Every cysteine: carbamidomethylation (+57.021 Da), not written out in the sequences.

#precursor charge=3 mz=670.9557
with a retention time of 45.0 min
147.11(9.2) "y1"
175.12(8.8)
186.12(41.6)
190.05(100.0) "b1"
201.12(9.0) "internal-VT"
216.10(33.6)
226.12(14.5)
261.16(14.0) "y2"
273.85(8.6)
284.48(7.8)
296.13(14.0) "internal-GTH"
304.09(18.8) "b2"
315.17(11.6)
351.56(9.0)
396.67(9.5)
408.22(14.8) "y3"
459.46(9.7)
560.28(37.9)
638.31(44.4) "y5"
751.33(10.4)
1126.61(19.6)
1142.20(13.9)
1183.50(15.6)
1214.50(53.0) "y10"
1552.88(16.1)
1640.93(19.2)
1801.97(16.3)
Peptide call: [+42.0106]-M[+15.9949]NVGTHVSDDCVTEFNK, high, 90%
Explained intensity: 48%
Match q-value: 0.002
Measured neutral mass: 2009.845 Da

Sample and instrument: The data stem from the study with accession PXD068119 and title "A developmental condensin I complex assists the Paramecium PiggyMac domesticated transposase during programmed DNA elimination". This one is from Paramecium tetraurelia. Cleavage enzyme: trypsin. The instrument used was timsTOF Pro 2.